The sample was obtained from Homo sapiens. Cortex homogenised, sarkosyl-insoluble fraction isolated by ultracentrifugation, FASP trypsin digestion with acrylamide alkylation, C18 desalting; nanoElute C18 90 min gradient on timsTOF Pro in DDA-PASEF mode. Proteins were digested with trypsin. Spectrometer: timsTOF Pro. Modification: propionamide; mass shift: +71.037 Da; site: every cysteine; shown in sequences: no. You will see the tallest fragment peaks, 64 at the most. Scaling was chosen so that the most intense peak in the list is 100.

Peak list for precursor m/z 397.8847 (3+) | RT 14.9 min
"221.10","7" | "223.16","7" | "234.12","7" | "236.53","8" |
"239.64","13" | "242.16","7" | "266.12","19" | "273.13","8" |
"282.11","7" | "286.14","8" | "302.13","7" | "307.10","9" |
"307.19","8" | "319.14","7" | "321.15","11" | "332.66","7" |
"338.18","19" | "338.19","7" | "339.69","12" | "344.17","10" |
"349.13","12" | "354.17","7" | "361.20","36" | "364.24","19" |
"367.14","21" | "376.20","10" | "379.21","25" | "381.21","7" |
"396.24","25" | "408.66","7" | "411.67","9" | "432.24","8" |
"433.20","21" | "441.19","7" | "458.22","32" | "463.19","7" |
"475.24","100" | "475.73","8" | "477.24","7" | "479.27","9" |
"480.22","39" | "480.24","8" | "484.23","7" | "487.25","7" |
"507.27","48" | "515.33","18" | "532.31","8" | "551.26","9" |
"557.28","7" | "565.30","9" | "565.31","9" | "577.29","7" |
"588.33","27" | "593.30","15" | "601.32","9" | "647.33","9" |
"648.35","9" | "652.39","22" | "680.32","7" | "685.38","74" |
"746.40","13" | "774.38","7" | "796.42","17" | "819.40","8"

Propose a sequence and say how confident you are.
HQLQPIHYR (0.99)

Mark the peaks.
266.12 is b2; 321.15 is y2-NH3; 338.18 is y2; 361.20 is b3-H2O; 379.21 is b3; 458.22 is y3-NH3; 475.24 is y3; 479.27 is a4; 507.27 is b4; 588.33 is y4; 685.38 is y5; 796.42 is y6-NH3

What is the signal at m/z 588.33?
m/z 588.33 is identified as y4, representing the last 4 residues (IHYR), charge 1+.

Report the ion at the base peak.
That's y3 at m/z 475.24, in other words the last 3 residues (HYR), charge 1+.